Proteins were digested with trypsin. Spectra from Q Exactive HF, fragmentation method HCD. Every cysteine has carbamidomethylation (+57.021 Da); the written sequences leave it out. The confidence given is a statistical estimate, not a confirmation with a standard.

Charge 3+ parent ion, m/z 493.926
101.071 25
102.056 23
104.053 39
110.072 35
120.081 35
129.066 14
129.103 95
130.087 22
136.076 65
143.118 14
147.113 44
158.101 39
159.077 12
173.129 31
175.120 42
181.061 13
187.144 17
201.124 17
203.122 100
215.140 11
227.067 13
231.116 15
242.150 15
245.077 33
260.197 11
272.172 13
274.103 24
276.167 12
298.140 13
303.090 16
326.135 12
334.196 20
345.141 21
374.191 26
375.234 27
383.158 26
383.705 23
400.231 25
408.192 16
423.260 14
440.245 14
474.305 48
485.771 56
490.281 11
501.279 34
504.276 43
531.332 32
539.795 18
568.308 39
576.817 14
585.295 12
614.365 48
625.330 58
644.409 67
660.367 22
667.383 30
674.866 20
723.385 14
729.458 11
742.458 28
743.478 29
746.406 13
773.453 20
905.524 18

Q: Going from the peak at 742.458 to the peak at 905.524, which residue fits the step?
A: Spacing 163.066 -> tyrosine (Y), residue mass 163.063.

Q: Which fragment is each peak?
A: {"y(1) +R": 175.120, "y(4) +PGA": 400.231, "y(5) +T": 501.279, "y(6) +I": 614.365, "y(7) +K": 742.458, "y(8) +Y": 905.524, "y(12)(2+)": 625.330, "y(13)(2+) +V": 674.866, "b(2) +MV": 231.116, "a(2)": 203.122, "internal SAD": 274.103, "internal SADA": 345.141, "imm M": 104.053, "imm Y": 136.076}

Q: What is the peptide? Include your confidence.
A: MVSADAYKITPGAR
Certainty: 99%

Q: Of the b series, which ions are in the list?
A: b2.